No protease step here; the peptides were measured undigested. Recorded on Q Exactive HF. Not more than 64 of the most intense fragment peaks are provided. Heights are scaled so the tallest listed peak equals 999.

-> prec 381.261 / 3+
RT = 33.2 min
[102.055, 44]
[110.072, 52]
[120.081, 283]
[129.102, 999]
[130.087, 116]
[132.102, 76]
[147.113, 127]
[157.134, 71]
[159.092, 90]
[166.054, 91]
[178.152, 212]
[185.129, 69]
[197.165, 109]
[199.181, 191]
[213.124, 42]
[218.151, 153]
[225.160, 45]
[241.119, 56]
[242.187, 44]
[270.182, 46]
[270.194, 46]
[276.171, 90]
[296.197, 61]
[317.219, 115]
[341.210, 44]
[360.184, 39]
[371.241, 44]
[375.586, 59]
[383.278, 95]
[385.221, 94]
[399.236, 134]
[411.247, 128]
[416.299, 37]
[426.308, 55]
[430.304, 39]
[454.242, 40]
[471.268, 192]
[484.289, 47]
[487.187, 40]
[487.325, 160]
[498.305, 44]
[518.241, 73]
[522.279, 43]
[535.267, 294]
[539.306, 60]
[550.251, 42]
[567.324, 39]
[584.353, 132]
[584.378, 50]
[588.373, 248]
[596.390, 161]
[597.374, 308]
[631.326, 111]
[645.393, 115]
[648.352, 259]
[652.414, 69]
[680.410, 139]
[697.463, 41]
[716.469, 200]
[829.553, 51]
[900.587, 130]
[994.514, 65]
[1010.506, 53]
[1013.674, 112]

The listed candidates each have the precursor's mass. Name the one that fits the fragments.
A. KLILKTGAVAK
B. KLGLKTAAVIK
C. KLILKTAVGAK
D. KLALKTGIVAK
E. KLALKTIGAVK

Answer: D

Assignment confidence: high
Annotated peaks: y1 at 147.113, y2 at 218.151, y3 at 317.219, y4 at 430.304, y5 at 487.325, y6 at 588.373, y7 at 716.469, y8 at 829.553, y9 at 900.587, y10 at 1013.674, b2 at 242.187, b4 at 426.308, y1-H2O at 129.102, y1-NH3 at 130.087, b2-NH3 at 225.160, b3-NH3 at 296.197, p-NH3^3+ at 375.586, int. GIV at 270.182